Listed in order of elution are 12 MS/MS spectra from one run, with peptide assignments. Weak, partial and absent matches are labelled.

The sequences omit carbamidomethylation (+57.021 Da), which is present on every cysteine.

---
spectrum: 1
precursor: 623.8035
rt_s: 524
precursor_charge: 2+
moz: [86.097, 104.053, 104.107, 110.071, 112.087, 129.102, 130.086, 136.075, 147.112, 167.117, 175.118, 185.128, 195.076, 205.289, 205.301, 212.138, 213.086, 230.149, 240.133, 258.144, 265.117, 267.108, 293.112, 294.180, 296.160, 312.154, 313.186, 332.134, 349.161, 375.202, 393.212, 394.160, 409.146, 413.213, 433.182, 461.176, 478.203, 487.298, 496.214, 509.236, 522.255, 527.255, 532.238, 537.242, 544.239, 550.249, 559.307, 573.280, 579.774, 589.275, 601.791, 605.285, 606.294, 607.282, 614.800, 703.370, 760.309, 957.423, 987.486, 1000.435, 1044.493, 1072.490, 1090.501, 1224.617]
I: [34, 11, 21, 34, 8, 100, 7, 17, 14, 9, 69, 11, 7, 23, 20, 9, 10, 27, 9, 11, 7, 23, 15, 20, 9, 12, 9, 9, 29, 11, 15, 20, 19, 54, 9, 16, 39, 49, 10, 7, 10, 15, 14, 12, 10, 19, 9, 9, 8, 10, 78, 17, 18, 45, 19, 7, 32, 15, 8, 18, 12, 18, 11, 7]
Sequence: TKYETDAIQR plus a sodium ion in place of a proton (+21.982 Da), site not determined [high]
Interpreted peaks: 86.097 [L/I immonium], 112.087 [R-NH3 immonium], 136.075 [Y immonium], 175.118 [y1], 212.138 [b2-H2O], 230.149 [b2], 313.186 [int. AIQ], 375.202 [b3-H2O], 393.212 [b3], 487.298 [y4], 509.236 [y8^2+], 544.239 [b4], 573.280 [y9^2+], 614.800 [parent-H2O^2+], 703.370 [y6], 760.309 [b6], 1000.435 [y8-NH3], 1044.493 [a9], 1072.490 [b9]

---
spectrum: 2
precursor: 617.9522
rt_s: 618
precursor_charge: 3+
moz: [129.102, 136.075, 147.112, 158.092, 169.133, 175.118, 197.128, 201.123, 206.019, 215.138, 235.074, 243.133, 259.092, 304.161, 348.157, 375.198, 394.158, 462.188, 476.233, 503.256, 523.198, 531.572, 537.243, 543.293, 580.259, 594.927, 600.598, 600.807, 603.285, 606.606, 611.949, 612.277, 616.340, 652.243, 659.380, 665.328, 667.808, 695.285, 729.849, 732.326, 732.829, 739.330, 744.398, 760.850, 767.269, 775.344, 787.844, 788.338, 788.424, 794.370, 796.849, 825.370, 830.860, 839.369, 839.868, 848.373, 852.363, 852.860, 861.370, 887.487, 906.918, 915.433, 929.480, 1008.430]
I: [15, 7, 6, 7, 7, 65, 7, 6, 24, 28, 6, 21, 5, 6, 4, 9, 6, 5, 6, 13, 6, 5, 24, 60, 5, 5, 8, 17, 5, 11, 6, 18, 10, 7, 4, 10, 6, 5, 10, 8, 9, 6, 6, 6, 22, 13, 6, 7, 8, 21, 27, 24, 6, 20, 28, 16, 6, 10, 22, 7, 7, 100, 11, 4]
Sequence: LEEEEDRGQQLQAER with a sodium ion in place of a proton (+21.982 Da); the site is not settled [high]
Organism: Mus musculus
Interpreted peaks: 158.092 [y1-NH3], 175.118 [y1], 215.138 [a2], 243.133 [b2], 259.092 [int. EE], 304.161 [y2], 375.198 [y3], 394.158 [b3], 462.188 [b7^2+], 503.256 [y4], 523.198 [b4], 537.243 [y13^3+], 543.293 [y9^2+], 580.259 [y14^3+], 600.807 [y10^2+], 611.949 [parent-H2O^3+], 612.277 [parent-NH3^3+], 616.340 [y5], 652.243 [b5], 665.328 [y11^2+], 729.849 [y12^2+], 739.330 [b12^2+], 744.398 [y6], 767.269 [b6], 796.849 [y13-NH3^2+], 830.860 [b14-NH3^2+], 839.369 [b14^2+], 839.868 [b14^2+ M+1], 861.370 [y14-NH3^2+], 929.480 [y8]

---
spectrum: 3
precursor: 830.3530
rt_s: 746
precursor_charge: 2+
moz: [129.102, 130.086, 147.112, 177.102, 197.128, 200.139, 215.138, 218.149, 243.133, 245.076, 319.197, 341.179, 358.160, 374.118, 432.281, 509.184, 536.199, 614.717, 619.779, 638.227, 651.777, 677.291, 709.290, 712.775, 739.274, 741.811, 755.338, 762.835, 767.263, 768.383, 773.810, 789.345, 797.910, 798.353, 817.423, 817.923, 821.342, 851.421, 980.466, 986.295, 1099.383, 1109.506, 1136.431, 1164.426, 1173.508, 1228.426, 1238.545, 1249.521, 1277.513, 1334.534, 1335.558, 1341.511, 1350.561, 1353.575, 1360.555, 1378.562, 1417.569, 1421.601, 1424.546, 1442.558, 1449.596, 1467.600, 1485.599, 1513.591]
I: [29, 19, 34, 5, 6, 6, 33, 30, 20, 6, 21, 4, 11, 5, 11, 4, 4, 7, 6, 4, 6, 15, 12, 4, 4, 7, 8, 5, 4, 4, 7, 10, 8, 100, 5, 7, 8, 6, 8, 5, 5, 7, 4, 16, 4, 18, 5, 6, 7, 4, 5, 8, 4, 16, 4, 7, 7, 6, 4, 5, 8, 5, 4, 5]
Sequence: LEDEEEM(ox)NAELTAK + a sodium ion in place of a proton (+21.982 Da) (site open) [high]
Interpreted peaks: 129.102 [y1-H2O], 130.086 [y1-NH3], 147.112 [y1], 200.139 [y2-H2O], 215.138 [a2], 218.149 [y2], 243.133 [b2], 245.076 [int. ED], 319.197 [y3], 358.160 [b3], 374.118 [int. EDE], 432.281 [y4], 619.779 [y11-CH4SO^2+], 651.777 [y11^2+], 677.291 [y12-CH4SO^2+], 709.290 [y12^2+], 739.274 [a6], 741.811 [y13-CH4SO^2+], 767.263 [b6], 773.810 [y13^2+], 798.353 [parent-CH4SO^2+], 821.342 [parent-H2O^2+], 980.466 [y9-CH4SO], 1099.383 [b9], 1109.506 [y10-CH4SO], 1164.426 [b10-CH4SO], 1173.508 [y10], 1228.426 [b10], 1238.545 [y11-CH4SO], 1277.513 [b11-CH4SO], 1341.511 [b11], 1353.575 [y12-CH4SO], 1378.562 [b12-CH4SO], 1417.569 [y12], 1424.546 [b12-H2O], 1442.558 [b12], 1449.596 [b13-CH4SO], 1485.599 [a13], 1513.591 [b13]

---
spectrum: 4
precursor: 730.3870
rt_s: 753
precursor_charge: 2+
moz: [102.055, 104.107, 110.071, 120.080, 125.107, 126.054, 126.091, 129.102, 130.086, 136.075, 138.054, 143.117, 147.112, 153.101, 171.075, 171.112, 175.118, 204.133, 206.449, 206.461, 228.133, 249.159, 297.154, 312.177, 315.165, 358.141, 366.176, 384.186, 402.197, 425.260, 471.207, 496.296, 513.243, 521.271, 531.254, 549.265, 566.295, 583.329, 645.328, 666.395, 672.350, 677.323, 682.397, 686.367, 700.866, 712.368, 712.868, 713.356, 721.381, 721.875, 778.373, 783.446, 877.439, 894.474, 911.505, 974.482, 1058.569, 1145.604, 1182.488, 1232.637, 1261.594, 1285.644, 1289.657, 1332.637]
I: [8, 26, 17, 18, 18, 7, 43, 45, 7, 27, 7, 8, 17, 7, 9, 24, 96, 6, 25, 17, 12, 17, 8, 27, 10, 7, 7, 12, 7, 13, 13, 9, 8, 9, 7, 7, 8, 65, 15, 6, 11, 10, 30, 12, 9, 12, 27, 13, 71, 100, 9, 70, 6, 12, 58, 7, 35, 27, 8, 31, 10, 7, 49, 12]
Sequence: (ac)-KGSSFQTVSALHR [high]
Modifications: acetylation on the N-terminus
Interpreted peaks: 110.071 [H immonium], 120.080 [F immonium], 143.117 [a1], 171.112 [b1], 175.118 [y1], 228.133 [b2], 297.154 [b3-H2O], 312.177 [y2], 315.165 [b3], 384.186 [b4-H2O], 402.197 [b4], 425.260 [y3], 496.296 [y4], 521.271 [y9-NH3^2+], 531.254 [b5-H2O], 549.265 [b5], 583.329 [y5], 645.328 [y12^2+], 677.323 [b6], 682.397 [y6], 721.381 [parent-H2O^2+], 721.875 [parent-NH3^2+], 778.373 [b7], 783.446 [y7], 877.439 [b8], 894.474 [y8-NH3], 911.505 [y8], 1058.569 [y9], 1145.604 [y10], 1232.637 [y11], 1285.644 [b12], 1289.657 [y12]

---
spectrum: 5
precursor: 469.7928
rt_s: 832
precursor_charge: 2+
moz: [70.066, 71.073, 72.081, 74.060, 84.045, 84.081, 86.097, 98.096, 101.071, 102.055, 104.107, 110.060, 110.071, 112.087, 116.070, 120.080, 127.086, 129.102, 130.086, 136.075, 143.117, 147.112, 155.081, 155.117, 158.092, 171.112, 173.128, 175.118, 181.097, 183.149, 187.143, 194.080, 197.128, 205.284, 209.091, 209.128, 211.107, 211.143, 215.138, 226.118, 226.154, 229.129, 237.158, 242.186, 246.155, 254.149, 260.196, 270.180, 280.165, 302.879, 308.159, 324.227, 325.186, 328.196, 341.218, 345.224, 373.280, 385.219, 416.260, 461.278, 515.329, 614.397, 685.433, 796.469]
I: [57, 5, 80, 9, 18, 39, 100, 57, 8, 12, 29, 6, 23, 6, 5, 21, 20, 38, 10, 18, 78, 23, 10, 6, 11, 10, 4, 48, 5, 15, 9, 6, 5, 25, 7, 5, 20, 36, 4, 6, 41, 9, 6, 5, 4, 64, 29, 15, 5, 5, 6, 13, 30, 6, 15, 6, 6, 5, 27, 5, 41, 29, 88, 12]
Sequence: (+26)-VQAVVAVAR [high]
Modifications: an acetaldehyde adduct on the N-terminus; Organism: Mus musculus
Interpreted peaks: 72.081 [V immonium], 84.045 [Q-NH3 immonium], 98.096 [a1], 101.071 [Q immonium], 112.087 [R-NH3 immonium], 143.117 [int. AV-CO], 158.092 [y1-NH3], 171.112 [int. AV], 175.118 [y1], 226.154 [a2], 229.129 [y2-NH3], 246.155 [y2], 254.149 [b2], 270.180 [int. AVV], 308.159 [b3-NH3], 325.186 [b3], 328.196 [y3-NH3], 341.218 [int. AVVA], 345.224 [y3], 416.260 [y4], 461.278 [parent-NH3^2+], 515.329 [y5], 614.397 [y6], 685.433 [y7], 796.469 [y8-NH3]

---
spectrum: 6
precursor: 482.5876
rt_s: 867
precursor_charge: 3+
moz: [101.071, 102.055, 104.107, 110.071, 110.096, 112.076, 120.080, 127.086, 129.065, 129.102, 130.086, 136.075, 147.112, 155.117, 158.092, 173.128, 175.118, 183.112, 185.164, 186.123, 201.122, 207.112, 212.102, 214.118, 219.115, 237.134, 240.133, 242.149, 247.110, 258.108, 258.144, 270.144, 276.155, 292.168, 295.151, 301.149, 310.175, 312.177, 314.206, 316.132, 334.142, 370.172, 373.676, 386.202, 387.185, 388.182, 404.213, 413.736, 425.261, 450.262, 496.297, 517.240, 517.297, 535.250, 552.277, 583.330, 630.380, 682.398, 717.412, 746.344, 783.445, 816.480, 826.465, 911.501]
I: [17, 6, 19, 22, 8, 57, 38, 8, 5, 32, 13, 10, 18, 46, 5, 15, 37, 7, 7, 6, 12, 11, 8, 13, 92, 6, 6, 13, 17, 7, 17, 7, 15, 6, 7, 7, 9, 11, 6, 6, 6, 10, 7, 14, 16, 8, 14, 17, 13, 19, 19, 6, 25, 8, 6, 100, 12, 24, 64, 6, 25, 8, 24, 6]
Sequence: KGS(fo)SFQTVSALHR [low] / (fo)-KGSSFQTVSALHR [very low] / K(fo)GSSFQTVSALHR [very low] / KGSS(fo)FQTVSALHR [very low]
The fragments leave the site open.
Interpreted peaks, taking the likeliest candidate: 101.071 [Q immonium], 110.071 [H immonium], 120.080 [F immonium], 158.092 [y1-NH3], 175.118 [y1], 186.123 [b2], 240.133 [int. VSA-H2O], 258.144 [int. VSA], 292.168 [y5^2+], 295.151 [y2-NH3], 301.149 [b3], 312.177 [y2], 370.172 [b4-H2O], 373.676 [b7-H2O^2+], 388.182 [b4], 425.261 [y3], 496.297 [y4], 517.240 [b5-H2O], 535.250 [b5], 583.330 [y5], 682.398 [y6], 746.344 [b7-H2O], 783.445 [y7], 911.501 [y8]

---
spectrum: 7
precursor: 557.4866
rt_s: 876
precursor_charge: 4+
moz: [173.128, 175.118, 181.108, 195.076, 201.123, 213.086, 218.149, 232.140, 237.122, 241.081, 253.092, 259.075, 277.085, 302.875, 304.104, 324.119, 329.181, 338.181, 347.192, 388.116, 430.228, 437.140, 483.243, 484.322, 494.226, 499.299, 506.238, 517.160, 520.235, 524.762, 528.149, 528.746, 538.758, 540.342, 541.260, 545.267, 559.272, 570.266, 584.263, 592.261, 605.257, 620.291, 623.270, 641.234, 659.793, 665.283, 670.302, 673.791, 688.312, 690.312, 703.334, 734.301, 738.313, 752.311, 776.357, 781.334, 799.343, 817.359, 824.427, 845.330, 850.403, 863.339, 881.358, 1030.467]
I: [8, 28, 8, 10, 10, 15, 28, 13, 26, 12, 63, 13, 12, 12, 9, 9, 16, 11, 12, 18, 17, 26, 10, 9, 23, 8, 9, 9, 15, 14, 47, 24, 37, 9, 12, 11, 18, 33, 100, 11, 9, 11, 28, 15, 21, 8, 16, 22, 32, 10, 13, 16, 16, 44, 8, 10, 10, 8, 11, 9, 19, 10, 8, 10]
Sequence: none found

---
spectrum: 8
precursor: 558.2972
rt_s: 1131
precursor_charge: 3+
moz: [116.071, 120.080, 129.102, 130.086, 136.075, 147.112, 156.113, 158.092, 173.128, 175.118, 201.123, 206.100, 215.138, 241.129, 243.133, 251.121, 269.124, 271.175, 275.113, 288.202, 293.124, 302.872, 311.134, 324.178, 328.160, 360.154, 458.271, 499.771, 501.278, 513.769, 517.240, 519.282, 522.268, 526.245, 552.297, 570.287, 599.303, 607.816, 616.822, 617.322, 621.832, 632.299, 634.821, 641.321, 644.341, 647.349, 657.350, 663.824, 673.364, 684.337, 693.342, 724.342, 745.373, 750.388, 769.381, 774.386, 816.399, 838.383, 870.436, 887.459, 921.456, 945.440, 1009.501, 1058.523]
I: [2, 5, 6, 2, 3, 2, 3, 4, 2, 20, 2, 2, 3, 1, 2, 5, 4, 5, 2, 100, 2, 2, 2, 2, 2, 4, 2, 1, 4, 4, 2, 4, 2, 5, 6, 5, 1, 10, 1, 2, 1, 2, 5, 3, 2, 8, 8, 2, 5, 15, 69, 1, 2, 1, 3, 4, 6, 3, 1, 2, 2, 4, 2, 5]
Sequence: (ac)-ERLEAQTRPFDIR [moderate]
Interpreted peaks: 120.080 [F immonium], 158.092 [y1-NH3], 175.118 [y1], 215.138 [int. LE-CO], 243.133 [int. LE], 271.175 [y2-NH3], 288.202 [y2], 311.134 [b2-NH3], 324.178 [y5^2+], 328.160 [b2], 360.154 [int. PFD], 501.278 [y12^3+], 513.769 [b8^2+], 552.297 [y9^2+], 570.287 [b4], 607.816 [y10-H2O^2+], 616.822 [y10^2+], 617.322 [y10^2+ M+1], 641.321 [b5], 647.349 [y5], 673.364 [y11^2+], 684.337 [b11-H2O^2+], 693.342 [b11^2+], 769.381 [b6], 870.436 [b7], 1009.501 [b8-NH3]

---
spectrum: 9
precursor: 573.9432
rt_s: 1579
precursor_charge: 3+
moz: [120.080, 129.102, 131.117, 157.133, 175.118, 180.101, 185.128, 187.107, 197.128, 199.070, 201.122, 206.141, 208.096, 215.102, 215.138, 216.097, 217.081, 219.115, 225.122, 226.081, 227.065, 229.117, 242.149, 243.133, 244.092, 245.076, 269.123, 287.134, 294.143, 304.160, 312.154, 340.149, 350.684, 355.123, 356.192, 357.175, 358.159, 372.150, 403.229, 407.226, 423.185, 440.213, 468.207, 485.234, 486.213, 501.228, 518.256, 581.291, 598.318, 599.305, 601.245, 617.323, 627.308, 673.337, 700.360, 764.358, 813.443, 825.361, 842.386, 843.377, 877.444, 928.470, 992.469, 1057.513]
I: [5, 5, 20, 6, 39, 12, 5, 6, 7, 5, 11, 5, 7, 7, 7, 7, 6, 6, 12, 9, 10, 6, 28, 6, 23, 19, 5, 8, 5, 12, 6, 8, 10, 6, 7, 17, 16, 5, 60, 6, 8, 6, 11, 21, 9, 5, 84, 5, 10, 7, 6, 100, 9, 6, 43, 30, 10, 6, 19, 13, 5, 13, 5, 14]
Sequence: LQNEIEDLM(ox)VDVER as its M+1 isotope [low] / LQN(deam)EIEDLM(ox)VDVER [very low]
The extra dalton could be deamidation or an isotope peak.
Interpreted peaks, taking the likeliest candidate: 175.118 [y1], 187.107 [int. VD-CO], 201.122 [int. DL-CO], 215.102 [int. VD], 215.138 [int. EI-CO], 216.097 [int. NE-CO], 217.081 [int. ED-CO], 225.122 [b2-NH3], 226.081 [int. NE-H2O], 227.065 [int. ED-H2O], 229.117 [int. DL], 242.149 [b2], 243.133 [int. EI], 244.092 [int. NE], 245.076 [int. ED], 287.134 [y2-NH3], 304.160 [y2], 340.149 [int. IED-H2O], 356.192 [b3], 357.175 [int. NEI], 358.159 [int. IED], 372.150 [int. QNE], 403.229 [y3], 468.207 [b4-NH3], 485.234 [b4], 501.228 [y4-NH3], 518.256 [y4], 581.291 [b5-NH3], 598.318 [b5], 617.323 [y5], 700.360 [y6-CH4SO], 764.358 [y6], 813.443 [y7-CH4SO], 825.361 [b7-NH3], 842.386 [b7], 877.444 [y7], 928.470 [y8-CH4SO], 992.469 [y8], 1057.513 [y9-CH4SO]

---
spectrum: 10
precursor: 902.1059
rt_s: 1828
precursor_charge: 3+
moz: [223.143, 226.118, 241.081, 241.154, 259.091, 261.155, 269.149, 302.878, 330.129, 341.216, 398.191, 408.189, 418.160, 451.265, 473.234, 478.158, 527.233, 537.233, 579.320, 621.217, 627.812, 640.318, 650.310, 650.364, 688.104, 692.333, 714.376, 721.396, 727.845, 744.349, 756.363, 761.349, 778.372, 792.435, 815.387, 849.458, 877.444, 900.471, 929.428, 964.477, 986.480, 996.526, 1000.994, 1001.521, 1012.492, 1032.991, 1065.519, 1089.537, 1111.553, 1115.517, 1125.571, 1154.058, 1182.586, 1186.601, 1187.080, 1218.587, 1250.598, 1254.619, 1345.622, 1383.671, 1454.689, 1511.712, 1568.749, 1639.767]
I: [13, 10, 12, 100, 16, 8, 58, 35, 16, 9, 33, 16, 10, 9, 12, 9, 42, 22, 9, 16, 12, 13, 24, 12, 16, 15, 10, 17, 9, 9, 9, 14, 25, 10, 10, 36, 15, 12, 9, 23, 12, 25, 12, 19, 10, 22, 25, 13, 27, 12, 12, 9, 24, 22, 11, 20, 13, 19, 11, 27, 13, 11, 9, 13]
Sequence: (+26)-ELEEISERLEEAGGATSVQIEM(ox)NK [high]
Modifications: an acetaldehyde adduct on the N-terminus and oxidation on M22
Interpreted peaks: 241.081 [int. EE-H2O], 241.154 [a2], 259.091 [int. EE], 261.155 [y2], 269.149 [b2], 330.129 [int. EEA], 341.216 [int. VQI], 398.191 [b3], 408.189 [y3], 473.234 [y4-CH4SO], 527.233 [b4], 537.233 [y4], 627.812 [b10^2+], 640.318 [b5], 650.310 [y5], 692.333 [b11^2+], 714.376 [y6-CH4SO], 727.845 [b12^2+], 756.363 [b13^2+], 761.349 [y6-NH3], 778.372 [y6], 877.444 [y7], 900.471 [y8-CH4SO], 964.477 [y8], 1000.994 [y19-CH4SO^2+], 1001.521 [y9-CH4SO], 1012.492 [b8], 1032.991 [y19^2+], 1065.519 [y9], 1089.537 [y20^2+], 1125.571 [b9], 1154.058 [y21^2+], 1186.601 [y12-CH4SO], 1218.587 [y22^2+], 1250.598 [y12], 1254.619 [b10], 1383.671 [b11], 1454.689 [b12], 1511.712 [b13], 1568.749 [b14], 1639.767 [b15]

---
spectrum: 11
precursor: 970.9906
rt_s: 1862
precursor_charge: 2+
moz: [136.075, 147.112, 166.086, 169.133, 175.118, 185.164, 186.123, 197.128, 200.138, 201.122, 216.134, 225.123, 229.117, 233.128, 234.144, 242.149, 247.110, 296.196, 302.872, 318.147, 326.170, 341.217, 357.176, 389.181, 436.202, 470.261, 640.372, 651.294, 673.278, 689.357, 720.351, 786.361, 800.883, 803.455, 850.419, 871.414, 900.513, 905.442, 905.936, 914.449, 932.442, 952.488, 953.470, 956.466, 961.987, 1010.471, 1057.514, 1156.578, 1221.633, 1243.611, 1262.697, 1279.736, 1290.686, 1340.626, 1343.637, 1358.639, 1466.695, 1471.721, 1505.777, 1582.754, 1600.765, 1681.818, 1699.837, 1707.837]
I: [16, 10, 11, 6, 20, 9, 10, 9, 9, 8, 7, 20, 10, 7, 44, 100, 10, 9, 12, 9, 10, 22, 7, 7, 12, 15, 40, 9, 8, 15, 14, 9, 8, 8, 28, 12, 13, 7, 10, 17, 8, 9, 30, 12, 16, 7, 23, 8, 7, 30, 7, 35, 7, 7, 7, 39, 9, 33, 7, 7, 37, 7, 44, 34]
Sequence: not identified

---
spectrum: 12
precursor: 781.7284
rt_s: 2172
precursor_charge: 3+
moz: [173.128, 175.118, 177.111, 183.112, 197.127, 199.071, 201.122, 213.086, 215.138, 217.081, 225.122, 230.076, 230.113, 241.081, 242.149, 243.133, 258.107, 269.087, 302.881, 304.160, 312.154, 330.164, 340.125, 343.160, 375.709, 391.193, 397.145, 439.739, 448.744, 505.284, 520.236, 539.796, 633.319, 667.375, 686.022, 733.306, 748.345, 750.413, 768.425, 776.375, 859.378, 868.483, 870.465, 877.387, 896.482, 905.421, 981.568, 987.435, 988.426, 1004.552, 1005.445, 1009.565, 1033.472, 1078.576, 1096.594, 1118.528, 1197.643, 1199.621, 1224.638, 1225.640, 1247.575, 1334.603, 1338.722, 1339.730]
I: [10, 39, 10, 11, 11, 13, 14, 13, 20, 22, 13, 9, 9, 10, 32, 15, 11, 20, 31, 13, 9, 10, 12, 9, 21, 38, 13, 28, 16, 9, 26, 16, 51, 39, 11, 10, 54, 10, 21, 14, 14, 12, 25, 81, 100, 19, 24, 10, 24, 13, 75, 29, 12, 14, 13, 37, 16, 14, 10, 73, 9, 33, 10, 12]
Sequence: (+26)-IRELETQISELQEDLESER [moderate]
Interpreted peaks: 173.128 [int. IS-CO], 175.118 [y1], 183.112 [int. IS-H2O], 199.071 [int. SE-H2O], 201.122 [int. IS], 215.138 [int. EL-CO], 217.081 [int. SE], 225.122 [int. EL-H2O], 230.113 [int. TQ], 242.149 [int. QI], 243.133 [int. EL], 258.107 [int. QE], 304.160 [y2], 312.154 [int. ISE-H2O], 330.164 [int. ISE], 375.709 [b6-H2O^2+], 391.193 [y3], 439.739 [b7-H2O^2+], 448.744 [b7^2+], 505.284 [b8^2+], 520.236 [y4], 539.796 [b9-H2O^2+], 633.319 [y5], 667.375 [b5], 748.345 [y6], 750.413 [b6-H2O], 768.425 [b6], 859.378 [y7-H2O], 868.483 [a7], 877.387 [y7], 896.482 [b7], 981.568 [a8], 987.435 [y8-H2O], 988.426 [y8-NH3], 1005.445 [y8], 1009.565 [b8], 1096.594 [b9], 1118.528 [y9], 1197.643 [a10], 1225.640 [b10], 1247.575 [y10], 1334.603 [y11], 1338.722 [b11], 1339.730 [b11 M+1]

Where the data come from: The sample was sourced from Mus musculus. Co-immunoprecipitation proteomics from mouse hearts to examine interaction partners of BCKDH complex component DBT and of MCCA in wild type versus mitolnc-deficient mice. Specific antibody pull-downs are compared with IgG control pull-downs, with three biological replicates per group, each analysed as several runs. Recorded for this sample: genotype: wild type; treatment: anti-MCCA antibody pull-down. Enzyme used for proteolysis: trypsin. The fragmentation method was HCD, and the measurements were made on Q Exactive.